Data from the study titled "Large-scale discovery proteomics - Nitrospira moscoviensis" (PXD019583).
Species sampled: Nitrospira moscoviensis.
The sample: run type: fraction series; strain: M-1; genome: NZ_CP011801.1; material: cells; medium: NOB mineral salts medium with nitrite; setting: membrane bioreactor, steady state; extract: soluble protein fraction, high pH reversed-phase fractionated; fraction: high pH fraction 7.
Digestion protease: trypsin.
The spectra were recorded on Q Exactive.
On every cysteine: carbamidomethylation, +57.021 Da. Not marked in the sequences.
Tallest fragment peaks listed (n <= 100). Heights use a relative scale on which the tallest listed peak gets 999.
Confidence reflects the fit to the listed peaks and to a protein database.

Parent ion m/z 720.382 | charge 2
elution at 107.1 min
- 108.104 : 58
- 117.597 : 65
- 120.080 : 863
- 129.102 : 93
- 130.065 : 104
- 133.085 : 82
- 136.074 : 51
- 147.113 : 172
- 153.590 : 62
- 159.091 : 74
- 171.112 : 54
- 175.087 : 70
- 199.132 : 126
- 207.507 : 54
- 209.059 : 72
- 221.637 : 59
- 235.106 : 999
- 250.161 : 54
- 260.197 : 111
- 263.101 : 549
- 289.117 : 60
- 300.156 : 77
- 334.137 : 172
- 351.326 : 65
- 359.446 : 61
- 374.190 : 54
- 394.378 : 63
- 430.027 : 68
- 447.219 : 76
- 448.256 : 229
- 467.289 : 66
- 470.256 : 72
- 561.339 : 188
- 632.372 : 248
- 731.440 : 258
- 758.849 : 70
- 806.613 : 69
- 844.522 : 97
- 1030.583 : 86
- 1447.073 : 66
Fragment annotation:
120.080 imm F
129.102 y1-H2O
147.113 y1
171.112 internal-VA
235.106 a2
260.197 y2
263.101 b2
334.137 internal-FDA
447.219 internal-FDAL
448.256 y4
561.339 y5
632.372 y6
731.440 y7
844.522 y8
1030.583 y10
Best hit: DFFDALVALGMLK
Posterior probability: 0.99
Matched intensity: 71% | Backbone bonds with an ion: 9 of 12 | Protein match: Tetracenomycin polyketide synthesis 8-O-methyl transferase TcmO (tcmO, A0A0K2GC41) | Protein positions: 59-71 | Organism: Nitrospira moscoviensis | Measured neutral mass: 1438.749 Da